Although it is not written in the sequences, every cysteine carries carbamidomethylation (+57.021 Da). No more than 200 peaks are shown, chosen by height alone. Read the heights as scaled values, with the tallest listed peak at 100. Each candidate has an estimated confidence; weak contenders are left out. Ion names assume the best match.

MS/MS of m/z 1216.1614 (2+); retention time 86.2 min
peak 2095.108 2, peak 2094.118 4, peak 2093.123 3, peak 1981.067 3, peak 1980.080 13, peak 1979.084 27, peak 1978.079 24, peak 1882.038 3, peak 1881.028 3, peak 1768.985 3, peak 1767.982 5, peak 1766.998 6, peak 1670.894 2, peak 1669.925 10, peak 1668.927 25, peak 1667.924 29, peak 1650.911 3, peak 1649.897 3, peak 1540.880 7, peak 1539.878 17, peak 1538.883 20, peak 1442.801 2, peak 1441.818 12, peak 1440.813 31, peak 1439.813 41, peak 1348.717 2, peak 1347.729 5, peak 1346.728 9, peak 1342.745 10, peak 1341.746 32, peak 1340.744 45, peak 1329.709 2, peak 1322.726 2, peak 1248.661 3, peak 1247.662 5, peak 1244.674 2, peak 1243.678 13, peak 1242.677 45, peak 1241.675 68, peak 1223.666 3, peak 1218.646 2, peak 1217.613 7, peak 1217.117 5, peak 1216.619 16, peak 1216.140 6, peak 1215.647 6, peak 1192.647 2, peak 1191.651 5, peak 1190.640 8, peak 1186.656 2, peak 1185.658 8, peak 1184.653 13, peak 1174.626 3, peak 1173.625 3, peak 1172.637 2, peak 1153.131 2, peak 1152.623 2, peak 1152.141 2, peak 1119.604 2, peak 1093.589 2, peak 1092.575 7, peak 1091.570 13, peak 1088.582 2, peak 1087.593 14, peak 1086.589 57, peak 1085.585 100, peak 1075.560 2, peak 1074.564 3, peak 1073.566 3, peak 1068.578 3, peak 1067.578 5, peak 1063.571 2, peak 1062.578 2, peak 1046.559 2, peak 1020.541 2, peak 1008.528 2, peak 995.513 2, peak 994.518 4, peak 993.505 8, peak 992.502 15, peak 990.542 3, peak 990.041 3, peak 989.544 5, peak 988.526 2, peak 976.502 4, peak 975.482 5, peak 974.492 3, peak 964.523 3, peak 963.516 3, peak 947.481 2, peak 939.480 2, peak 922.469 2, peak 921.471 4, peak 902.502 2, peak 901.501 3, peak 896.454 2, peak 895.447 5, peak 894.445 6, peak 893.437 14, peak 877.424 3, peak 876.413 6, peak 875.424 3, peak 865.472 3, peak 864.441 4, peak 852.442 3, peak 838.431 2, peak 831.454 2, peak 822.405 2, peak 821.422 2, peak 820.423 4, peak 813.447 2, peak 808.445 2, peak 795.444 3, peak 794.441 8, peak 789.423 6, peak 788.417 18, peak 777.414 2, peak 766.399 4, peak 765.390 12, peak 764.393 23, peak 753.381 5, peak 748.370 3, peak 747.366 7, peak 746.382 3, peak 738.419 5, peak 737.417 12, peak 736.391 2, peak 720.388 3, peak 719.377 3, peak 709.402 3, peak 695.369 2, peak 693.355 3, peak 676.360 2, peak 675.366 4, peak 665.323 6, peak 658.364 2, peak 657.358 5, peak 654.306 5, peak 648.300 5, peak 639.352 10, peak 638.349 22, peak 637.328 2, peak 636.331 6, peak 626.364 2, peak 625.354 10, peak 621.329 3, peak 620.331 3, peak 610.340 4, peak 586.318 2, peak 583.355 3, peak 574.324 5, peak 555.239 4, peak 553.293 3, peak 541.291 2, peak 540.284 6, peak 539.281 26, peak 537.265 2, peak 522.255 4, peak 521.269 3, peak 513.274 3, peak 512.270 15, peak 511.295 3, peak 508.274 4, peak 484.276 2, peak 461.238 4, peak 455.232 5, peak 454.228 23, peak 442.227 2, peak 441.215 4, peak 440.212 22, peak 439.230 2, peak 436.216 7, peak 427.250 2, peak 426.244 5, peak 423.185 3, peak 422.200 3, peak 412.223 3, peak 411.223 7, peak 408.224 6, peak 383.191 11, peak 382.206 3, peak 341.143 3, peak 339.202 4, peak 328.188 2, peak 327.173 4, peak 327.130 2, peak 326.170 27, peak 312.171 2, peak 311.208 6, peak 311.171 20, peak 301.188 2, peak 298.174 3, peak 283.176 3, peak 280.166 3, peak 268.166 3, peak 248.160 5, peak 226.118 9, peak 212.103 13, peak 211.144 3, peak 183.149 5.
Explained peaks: 183.149 is internal-PL-CO | 211.144 is internal-PL | 212.103 is internal-PN | 226.118 is b3 | 248.160 is y2 | 268.166 is internal-GPL | 280.166 is internal-PSI-H2O | 298.174 is internal-PSI | 311.171 is internal-PNV | 311.208 is a4 | 312.171 is internal-PNV iso1 | 326.170 is internal-PLD | 327.130 is internal-DPN | 327.173 is internal-PLD iso1 | 328.188 is internal-VEV | 339.202 is b4 | 383.191 is internal-GPLD | 411.223 is y3 | 412.223 is y3 iso1 | 436.216 is b5-H2O | 440.212 is internal-LDPN | 441.215 is internal-LDPN iso1 | 442.227 is internal-NVEV | 454.228 is b5 | 455.232 is b5 iso1 | 461.238 is internal-PSIY | 512.270 is y4 | 513.274 is y4 iso1 | 537.265 is internal-PLDPN | 539.281 is internal-PNVEV | 540.284 is internal-PNVEV iso1 | 541.291 is internal-PNVEV iso2 | 574.324 is internal-PSIYL | 625.354 is y5 | 636.331 is internal-PLDPNV | 637.328 is a7 | 638.349 is internal-PNVEVV | 639.352 is internal-PNVEVV iso1 | 648.300 is b7-NH3 | 665.323 is b7 | 675.366 is internal-PSIYLT | 746.382 is b8-H2O | 747.366 is b8-NH3 | 748.370 is b8-NH3 iso1 | 764.393 is b8 | 765.390 is b8 iso1 | 766.399 is b8 iso2 | 788.417 is y6 | 789.423 is y6 iso1 | 875.424 is b9-H2O | 876.413 is b9-NH3 | 877.424 is b9-NH3 iso1 | 893.437 is b9 | 894.445 is b9 iso1 | 895.447 is b9 iso2 | 896.454 is b9 iso3 | 901.501 is y7 | 902.502 is y7 iso1 | 974.492 is b10-H2O | 975.482 is b10-NH3 | 988.526 is y8 | 989.544 is y18^2+ | 990.041 is y18^2+ iso1 | 990.542 is y18^2+ iso2 | 992.502 is b10 | 993.505 is b10 iso1 | 1063.571 is a11 | 1067.578 is y9-H2O | 1068.578 is y9-H2O iso1 | 1073.566 is b11-H2O | 1074.564 is b11-H2O iso1 | 1075.560 is b11-H2O iso2 | 1085.585 is y9 | 1086.589 is y9 iso1 | 1087.593 is y9 iso2 | 1091.570 is b11 | 1092.575 is b11 iso1 | 1172.637 is b12-H2O | 1184.653 is y10 | 1185.658 is y10 iso1 | 1186.656 is y10 iso2 | 1190.640 is b12 | 1191.651 is b12 iso1 | 1192.647 is b12 iso2 | 1223.666 is y11-H2O | 1241.675 is y11 | 1242.677 is y11 iso1 | 1243.678 is y11 iso2 | 1244.674 is y11 iso3 | 1247.662 is b13 | 1248.661 is b13 iso1 | 1322.726 is y12-H2O | 1329.709 is b14-NH3 | 1340.744 is y12 | 1341.746 is y12 iso1 | 1342.745 is y12 iso2 | 1346.728 is b14 | 1347.729 is b14 iso1 | 1439.813 is y13 | 1440.813 is y13 iso1 | 1441.818 is y13 iso2 | 1538.883 is y14 | 1539.878 is y14 iso1 | 1540.880 is y14 iso2 | 1649.897 is y15-H2O | 1650.911 is y15-H2O iso1 | 1667.924 is y15 | 1668.927 is y15 iso1 | 1669.925 is y15 iso2 | 1766.998 is y16 | 1881.028 is y17 | 1882.038 is y17 iso1 | 1978.079 is y18 | 1979.084 is y18 iso1 | 1980.080 is y18 iso2 | 1981.067 is y18 iso3 | 2093.123 is y19 | 2094.118 is y19 iso1 | 2095.108 is y19 iso2
Match: AGPLDPNVEVVVGVPSIYLTYTK (prob. 0.99)
Mods: none | Precursor mass error: +1.5 ppm | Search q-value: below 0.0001 | Organism: Nasonia vitripennis | Precursor neutral mass: 2430.308 Da | Residues whose order the peaks leave open: A1-P3, T22-K23

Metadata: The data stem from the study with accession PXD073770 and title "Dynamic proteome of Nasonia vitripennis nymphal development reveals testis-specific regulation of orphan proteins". Source species: Nasonia vitripennis. Peptides were generated by digestion with trypsin. Note that the instrument was Q Exactive HF.